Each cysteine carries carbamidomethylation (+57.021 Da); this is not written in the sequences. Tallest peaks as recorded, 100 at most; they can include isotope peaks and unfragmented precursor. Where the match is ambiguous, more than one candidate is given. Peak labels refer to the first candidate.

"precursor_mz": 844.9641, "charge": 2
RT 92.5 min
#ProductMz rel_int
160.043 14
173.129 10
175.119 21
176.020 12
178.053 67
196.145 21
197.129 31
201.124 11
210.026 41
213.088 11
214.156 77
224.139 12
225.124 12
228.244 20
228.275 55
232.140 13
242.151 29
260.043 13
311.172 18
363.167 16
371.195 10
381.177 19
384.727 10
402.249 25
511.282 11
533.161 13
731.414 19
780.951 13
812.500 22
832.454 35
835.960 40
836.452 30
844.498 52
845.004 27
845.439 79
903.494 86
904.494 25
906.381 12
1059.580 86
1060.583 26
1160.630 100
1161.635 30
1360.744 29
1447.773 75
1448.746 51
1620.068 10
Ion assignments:
m/z 175.119: y1 +R
m/z 232.140: y2 +G
m/z 402.249: y4 +GI
m/z 731.414: y7 +SIE
m/z 832.454: y8 +T
m/z 903.494: y9 +A
m/z 1059.580: y11 +GV
m/z 1160.630: y12 +T
m/z 1360.744: y14 +SL
m/z 1447.773: y15 +S
m/z 242.151: b2 +QI
m/z 224.139: b2-18
m/z 225.124: b2-17
m/z 311.172: b3-18
m/z 511.282: b5-18
m/z 214.156: a2
m/z 835.960: precursor-18^2
m/z 173.129: int IS-28
m/z 201.124: int IS
m/z 904.494: y9+i
m/z 1060.583: y11+i
m/z 1161.635: y12+i
ID: QISSLTGVATSIEGIGR [99%]
Elemental formula: C71H125N21O26 | Calculated monoisotopic mass: 1687.9105 Da | Intensity explained: 55% | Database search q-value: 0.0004 | Neutral mass: 1687.914 Da | Order not shown by the fragments: Q1-I2, S4-L5, G7-V8, S11-E13, G14-I15

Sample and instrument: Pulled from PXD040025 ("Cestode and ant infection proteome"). Source species: Temnothorax nylanderi. Proteolysis was carried out with trypsin. Acquired on Q Exactive HF with HCD.